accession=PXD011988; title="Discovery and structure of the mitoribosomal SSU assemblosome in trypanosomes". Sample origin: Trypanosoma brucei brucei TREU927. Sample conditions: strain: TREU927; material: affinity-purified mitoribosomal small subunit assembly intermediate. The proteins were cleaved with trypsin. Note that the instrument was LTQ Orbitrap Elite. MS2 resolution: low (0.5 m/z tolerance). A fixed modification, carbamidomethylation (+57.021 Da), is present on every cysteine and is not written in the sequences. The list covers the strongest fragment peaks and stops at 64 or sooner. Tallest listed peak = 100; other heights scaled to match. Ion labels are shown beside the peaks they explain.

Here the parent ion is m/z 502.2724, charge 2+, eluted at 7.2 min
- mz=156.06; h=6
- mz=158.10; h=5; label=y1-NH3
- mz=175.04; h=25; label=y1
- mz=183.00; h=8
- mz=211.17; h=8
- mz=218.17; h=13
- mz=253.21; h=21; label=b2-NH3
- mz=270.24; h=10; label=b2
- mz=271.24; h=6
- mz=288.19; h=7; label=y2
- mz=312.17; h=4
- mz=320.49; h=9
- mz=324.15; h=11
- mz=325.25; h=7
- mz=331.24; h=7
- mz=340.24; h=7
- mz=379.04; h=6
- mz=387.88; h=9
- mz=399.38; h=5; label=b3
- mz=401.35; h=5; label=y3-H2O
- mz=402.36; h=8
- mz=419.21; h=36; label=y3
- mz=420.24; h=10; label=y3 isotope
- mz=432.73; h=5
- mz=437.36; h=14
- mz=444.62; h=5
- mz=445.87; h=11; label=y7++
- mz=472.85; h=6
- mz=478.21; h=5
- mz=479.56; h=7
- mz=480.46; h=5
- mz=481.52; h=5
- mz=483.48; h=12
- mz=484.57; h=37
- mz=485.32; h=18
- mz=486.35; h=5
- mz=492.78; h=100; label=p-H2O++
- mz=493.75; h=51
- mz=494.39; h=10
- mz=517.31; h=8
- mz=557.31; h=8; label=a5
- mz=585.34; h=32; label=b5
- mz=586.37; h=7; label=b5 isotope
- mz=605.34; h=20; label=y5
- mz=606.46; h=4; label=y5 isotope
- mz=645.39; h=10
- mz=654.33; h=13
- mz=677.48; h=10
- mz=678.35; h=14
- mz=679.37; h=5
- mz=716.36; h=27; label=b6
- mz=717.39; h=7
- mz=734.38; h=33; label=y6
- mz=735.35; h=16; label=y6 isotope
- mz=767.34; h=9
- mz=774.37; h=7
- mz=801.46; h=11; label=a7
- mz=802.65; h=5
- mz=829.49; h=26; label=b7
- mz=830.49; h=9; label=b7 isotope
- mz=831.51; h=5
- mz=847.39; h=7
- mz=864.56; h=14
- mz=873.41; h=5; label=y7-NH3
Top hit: LREGEMLR [confident]
Modifications: none
Error: +2.2 ppm
Share of listed intensity explained: 52%
From protein: Uncharacterized protein (Tb03.26J7.200, Q580M9)
Location: 90-97
Residues whose order the peaks leave open: G4-E5